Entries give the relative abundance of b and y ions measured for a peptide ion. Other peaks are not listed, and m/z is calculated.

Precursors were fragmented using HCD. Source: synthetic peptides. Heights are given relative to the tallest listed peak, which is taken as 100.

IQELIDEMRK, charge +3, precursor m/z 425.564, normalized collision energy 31
147.1128[32] "y1"
242.1499[14] "b2"
303.2139[3] "y2"
339.6656[4] "y5^2"
371.1925[17] "b3"
396.2076[19] "y6^2"
434.2544[26] "y3"
452.7497[15] "y7^2"
484.2766[5] "b4"
517.2710[6] "y8^2"
563.2970[40] "y4"
581.3002[14] "y9^2"
678.3239[100] "y5"
791.4080[47] "y6"
904.4921[22] "y7"
1033.5347[4] "y8"

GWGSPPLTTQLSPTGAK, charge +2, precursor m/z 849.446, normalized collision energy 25
147.1128[1] "y1"
218.1499[1] "y2"
244.1080[5] "b2"
275.1714[1] "y3"
301.1295[2] "b3"
388.1616[7] "b4"
473.2718[4] "y5"
485.2143[2] "b5"
560.3038[3] "y6"
582.2671[1] "b6"
607.3430[1] "y12^2"
655.8694[100] "y13^2"
673.3879[1] "y7"
695.3511[2] "b7"
699.3854[5] "y14^2"
727.8961[4] "y15^2"
796.3988[1] "b8"
801.4465[1] "y8"
820.9358[1] "y16^2"
897.4465[1] "b9"
902.4942[3] "y9"
1003.5419[4] "y10"
1025.5051[1] "b10"
1116.6259[1] "y11"
1138.5891[1] "b11"
1213.6787[7] "y12"
1225.6212[1] "b12"
1310.7314[17] "y13"
1397.7634[1] "y14"
1454.7849[2] "y15"
1551.7802[1] "b16"

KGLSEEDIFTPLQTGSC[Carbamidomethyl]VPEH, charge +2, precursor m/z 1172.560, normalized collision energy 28
156.0768[50] "y1"
186.1237[1] "b2"
285.1194[6] "y2"
299.2078[3] "b3"
382.1721[100] "y3"
386.2398[2] "b4"
481.2405[7] "y4"
515.2824[5] "b5"
641.2712[4] "y5"
644.3250[8] "b6"
728.3032[4] "y6"
759.3519[19] "b7"
780.4012[2] "b14^2"
785.3246[9] "y7"
852.4280[1] "b16^2"
872.4360[17] "b8"
886.3723[10] "y8"
981.9775[1] "b18^2"
1014.4309[3] "y9"
1019.5044[17] "b9"
1108.5125[1] "y20^2"
1120.5521[30] "b10"
1127.5150[2] "y10"
1217.6049[1] "b11"
1224.5677[32] "y11"
1325.6155[11] "y12"
1330.6890[5] "b12"
1458.7474[4] "b13"
1472.6838[8] "y13"
1559.7952[1] "b14"
1585.7679[3] "y14"
1700.7948[1] "y15"
1829.8374[1] "y16"
1863.8793[2] "b17"
1962.9478[5] "b18"

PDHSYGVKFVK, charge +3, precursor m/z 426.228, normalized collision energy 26
147.1128[50] "y1"
175.5766[2] "b3^2"
213.0870[32] "b2"
219.0926[6] "b4^2"
246.1812[21] "y2"
261.1759[9] "y4^2"
300.6243[3] "b5^2"
310.7101[6] "y5^2"
329.1350[2] "b6^2"
339.2209[11] "y6^2"
350.1459[21] "b3"
393.2496[41] "y3"
420.7525[10] "y7^2"
437.1779[22] "b4"
442.7167[7] "b8^2"
464.2686[20] "y8^2"
516.2509[35] "b9^2"
521.3446[41] "y4"
532.7980[99] "y9^2"
565.7851[29] "b10^2"
590.3115[100] "y10^2"
600.2413[8] "b5"
620.4130[10] "y5"
657.2627[38] "b6"
677.4344[49] "y6"
756.3311[38] "b7"
840.4978[19] "y7"
884.4261[11] "b8"
927.5298[35] "y8"

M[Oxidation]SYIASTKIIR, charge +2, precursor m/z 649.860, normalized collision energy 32
175.1190[12] "y1"
235.0747[40] "b2"
288.2030[5] "y2"
359.2345[2] "y6^2"
394.7531[5] "y7^2"
398.1380[49] "b3"
401.2871[5] "y3"
451.2951[7] "y8^2"
511.2221[6] "b4"
529.3820[6] "y4"
532.8268[11] "y9^2"
576.3428[4] "y10^2"
582.2592[1] "b5"
630.4297[11] "y5"
717.4617[42] "y6"
788.4988[100] "y7"
901.5829[59] "y8"
1064.6462[24] "y9"
1151.6783[11] "y10"

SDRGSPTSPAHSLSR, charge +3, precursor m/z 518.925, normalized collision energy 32
175.1190[10] "y1"
252.1141[1] "b5^2"
262.1510[6] "y2"
300.1666[86] "y5^2"
300.6404[7] "b6^2"
335.6852[8] "y6^2"
351.1643[9] "b7^2"
359.1674[5] "b3"
375.2350[12] "y3"
384.2116[95] "y7^2"
394.6803[6] "b8^2"
416.1888[1] "b4"
427.7276[25] "y8^2"
443.2067[7] "b9^2"
462.2671[100] "y4"
478.7253[4] "b10^2"
503.2209[33] "b5"
526.7778[6] "y10^2"
547.2547[9] "b11^2"
590.7707[9] "b12^2"
598.8046[1] "y12^2"
599.3260[87] "y5"
670.3631[50] "y6"
690.8287[1] "b14^2"
701.3213[29] "b7"
767.4158[82] "y7"
788.3533[80] "b8"
854.4479[18] "y8"
955.4955[3] "y9"
956.4432[48] "b10"